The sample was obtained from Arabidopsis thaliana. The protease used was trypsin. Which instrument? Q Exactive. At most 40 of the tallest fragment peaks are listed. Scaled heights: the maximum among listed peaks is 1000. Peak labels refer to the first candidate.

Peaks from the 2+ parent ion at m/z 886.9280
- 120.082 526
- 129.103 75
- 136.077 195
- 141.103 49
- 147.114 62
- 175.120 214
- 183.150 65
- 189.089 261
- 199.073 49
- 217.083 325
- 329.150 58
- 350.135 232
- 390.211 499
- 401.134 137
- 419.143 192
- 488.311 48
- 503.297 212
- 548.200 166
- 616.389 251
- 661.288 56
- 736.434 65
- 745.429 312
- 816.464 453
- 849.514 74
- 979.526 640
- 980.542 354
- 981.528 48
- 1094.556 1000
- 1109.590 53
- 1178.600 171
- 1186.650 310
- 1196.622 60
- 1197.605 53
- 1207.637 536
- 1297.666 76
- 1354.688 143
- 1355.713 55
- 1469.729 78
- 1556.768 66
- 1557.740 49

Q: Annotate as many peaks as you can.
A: 175.120 y1 +R | 390.211 y3 +SQ | 503.297 y4 +I | 745.429 y6 +EL | 816.464 y7 +A | 979.526 y8 +Y | 1094.556 y9 +D | 1207.637 y10 +L | 1469.729 y12 +DF | 1556.768 y13 +S | 217.083 b2 +SE | 419.143 b4 +SD | 199.073 b2-H2O | 401.134 b4-H2O | 548.200 b5-H2O | 661.288 b6-H2O | 189.089 a2 | 350.135 internal SDF | 120.082 imm F | 136.077 imm Y

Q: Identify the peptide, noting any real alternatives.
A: SESDFLDYAELISQR - confident, 99%

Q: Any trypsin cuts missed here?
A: Missed cleavages: none.

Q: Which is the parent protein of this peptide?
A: Eukaryotic translation initiation factor 3 subunit J (AN1_LOCUS23888, A0A654G5P2), residues 124 to 138 (other genes whose proteins hold it: 1).